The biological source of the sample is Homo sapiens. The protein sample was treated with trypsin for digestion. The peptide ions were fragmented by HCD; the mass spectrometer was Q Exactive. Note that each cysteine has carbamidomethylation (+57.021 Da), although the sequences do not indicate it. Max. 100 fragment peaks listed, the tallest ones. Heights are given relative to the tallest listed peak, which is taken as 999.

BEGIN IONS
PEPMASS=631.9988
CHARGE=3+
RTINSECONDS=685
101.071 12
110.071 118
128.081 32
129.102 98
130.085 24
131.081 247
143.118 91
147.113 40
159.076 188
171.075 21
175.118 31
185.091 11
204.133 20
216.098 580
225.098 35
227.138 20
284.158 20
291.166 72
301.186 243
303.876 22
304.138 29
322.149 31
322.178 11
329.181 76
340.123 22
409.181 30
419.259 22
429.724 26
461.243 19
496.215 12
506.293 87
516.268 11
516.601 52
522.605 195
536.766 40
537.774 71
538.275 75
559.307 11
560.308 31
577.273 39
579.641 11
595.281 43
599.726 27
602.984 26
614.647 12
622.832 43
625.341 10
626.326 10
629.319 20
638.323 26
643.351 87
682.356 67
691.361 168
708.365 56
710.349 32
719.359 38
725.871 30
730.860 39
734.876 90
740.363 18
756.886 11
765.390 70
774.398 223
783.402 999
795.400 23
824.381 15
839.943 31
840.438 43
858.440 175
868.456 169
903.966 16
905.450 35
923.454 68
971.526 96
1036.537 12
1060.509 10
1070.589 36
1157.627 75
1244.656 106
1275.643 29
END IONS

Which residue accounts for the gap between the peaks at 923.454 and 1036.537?
Delta = 113.083; match: leucine or isoleucine (L/I) (residue mass 113.084).

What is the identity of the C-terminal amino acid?
Lysine, written K.

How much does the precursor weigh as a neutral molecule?
The calculation (m/z − 1.00728) × 3 returns 1892.975 Da.

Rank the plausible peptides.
{"SAGLPSHSSVISQHSKGSK": "99%"}

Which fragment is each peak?
101.071 Imm-Q | 110.071 Imm-H | 129.102 y1-H2O | 130.085 y1-NH3 | 131.081 a2 | 147.113 y1 | 159.076 b2 | 185.091 int PS | 216.098 b3 | 225.098 int SH | 291.166 y3 | 301.186 a4 | 304.138 int PSH-H2O | 322.149 int PSH | 322.178 y6++ | 329.181 b4 | 409.181 int PSHS | 419.259 y4 | 429.724 y8++ | 496.215 int PSHSS | 506.293 y5 | 595.281 int PSHSSV | 602.984 y18+++ | 622.832 y12++ | 625.341 y6-H2O | 643.351 y6 | 682.356 y13-H2O++ | 691.361 y13++ | 725.871 y14-H2O++ | 734.876 y14++ | 774.398 y15-H2O++ | 783.402 y15++ | 824.381 b9 | 839.943 y16++ | 840.438 y8-H2O | 858.440 y8 | 868.456 y17++ | 903.966 y18++ | 905.450 b10-H2O | 923.454 b10 | 971.526 y9 | 1036.537 b11 | 1070.589 y10 | 1157.627 y11 | 1244.656 y12